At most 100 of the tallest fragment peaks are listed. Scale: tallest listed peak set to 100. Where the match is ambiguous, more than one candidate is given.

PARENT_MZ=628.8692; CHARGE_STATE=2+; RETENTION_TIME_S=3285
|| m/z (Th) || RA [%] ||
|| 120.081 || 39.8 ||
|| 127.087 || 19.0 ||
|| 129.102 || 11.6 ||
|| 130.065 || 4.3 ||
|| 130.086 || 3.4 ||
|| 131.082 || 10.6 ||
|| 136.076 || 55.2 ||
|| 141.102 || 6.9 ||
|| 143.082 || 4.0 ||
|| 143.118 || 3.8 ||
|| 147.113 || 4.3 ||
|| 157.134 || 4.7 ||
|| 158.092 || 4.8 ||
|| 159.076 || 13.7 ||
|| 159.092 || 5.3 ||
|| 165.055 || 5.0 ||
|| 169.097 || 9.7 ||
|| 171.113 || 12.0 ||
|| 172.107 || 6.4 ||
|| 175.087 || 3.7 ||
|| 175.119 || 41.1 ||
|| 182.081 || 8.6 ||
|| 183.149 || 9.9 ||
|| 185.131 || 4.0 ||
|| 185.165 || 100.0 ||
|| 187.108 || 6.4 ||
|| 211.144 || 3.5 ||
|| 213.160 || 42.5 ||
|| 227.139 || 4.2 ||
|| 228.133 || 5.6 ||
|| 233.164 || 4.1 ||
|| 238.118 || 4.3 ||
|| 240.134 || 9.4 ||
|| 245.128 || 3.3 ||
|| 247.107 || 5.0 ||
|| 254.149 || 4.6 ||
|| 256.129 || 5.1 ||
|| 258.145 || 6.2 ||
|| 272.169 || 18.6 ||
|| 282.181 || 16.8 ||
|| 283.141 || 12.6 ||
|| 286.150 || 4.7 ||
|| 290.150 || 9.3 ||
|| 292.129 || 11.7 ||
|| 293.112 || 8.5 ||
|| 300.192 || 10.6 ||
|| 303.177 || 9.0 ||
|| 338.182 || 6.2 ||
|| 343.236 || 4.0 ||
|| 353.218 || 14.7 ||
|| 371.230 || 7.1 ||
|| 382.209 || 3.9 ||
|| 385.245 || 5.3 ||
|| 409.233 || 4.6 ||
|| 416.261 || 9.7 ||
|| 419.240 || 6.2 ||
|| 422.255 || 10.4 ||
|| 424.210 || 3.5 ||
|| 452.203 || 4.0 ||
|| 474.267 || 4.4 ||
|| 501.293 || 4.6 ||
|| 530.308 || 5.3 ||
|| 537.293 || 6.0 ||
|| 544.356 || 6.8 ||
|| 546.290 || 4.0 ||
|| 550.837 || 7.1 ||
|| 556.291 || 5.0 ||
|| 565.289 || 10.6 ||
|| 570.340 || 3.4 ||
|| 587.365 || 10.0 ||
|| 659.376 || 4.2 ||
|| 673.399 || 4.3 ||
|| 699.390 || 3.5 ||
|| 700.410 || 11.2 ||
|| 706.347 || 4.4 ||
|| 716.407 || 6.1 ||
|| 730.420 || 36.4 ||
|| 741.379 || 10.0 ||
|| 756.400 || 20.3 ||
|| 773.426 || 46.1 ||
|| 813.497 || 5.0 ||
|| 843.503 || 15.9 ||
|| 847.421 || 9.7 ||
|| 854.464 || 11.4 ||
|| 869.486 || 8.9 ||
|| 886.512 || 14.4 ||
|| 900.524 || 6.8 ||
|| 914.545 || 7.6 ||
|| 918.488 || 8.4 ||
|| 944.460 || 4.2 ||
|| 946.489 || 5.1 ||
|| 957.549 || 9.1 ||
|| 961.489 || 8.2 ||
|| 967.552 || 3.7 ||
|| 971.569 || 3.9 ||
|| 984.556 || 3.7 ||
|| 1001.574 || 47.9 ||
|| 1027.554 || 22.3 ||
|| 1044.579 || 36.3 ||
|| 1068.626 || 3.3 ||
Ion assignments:
185.165	a2
773.426	y6
213.160	b2
175.119	y1
1044.579	y9
1027.554	y9-17
756.400	y6-17
282.181	b3-18
353.218	b4-18
886.512	y7
300.192	b3
587.365	y4
416.261	y3
240.134	int. VSA-18
957.549	y8
303.177	y2
869.486	y7-17
371.230	b4
258.145	int. VSA
716.407	y5
158.092	y1-17
286.150	y2-17
343.236	a4
570.340	y4-17
Assignment: LVSALGEK(+43.01)LQR
Probability correct: 0.90
Modifications: carbamylation on K8 | Molecular formula: C54H97N17O17 | Calculated monoisotopic mass: 1255.7248 Da | Mass error: -0.8 ppm | Intensity explained: 41% | Bonds covered: 9 of 10 | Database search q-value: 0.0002 | Measured neutral mass: 1255.724 Da

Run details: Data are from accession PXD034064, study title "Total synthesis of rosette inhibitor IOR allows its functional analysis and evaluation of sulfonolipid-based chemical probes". The enzyme used for digestion was trypsin.